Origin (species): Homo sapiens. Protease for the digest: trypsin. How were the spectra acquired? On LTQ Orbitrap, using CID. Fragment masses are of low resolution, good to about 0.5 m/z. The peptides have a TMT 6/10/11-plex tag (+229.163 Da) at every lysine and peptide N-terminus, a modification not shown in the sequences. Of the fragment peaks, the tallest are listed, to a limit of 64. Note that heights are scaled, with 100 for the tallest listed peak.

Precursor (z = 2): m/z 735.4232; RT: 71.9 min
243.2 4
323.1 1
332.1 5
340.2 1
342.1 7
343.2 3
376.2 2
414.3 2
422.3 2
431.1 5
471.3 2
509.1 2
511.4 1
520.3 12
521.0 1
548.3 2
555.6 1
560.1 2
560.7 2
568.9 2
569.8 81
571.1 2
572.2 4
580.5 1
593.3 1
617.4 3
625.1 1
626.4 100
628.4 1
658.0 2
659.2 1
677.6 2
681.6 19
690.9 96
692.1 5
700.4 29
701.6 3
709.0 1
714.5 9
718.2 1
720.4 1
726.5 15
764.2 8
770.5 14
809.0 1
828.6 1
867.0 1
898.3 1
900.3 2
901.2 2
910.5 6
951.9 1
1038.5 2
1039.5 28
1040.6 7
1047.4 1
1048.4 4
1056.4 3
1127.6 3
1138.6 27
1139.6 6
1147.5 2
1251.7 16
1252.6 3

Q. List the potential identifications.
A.
#1 LAGTQPLEVLEA (confidence 0.99)

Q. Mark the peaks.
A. 332.1 [y3]; 343.2 [b1]; 414.3 [b2]; 431.1 [y4]; 572.2 [b4]; 700.4 [b5]; 726.5 [prec-H2O++]; 770.5 [y7]; 910.5 [b7]; 1039.5 [b8]; 1040.6 [b8 isotope]; 1056.4 [y10]; 1127.6 [y11]; 1138.6 [b9]; 1139.6 [b9 isotope]; 1251.7 [b10]; 1252.6 [b10 isotope]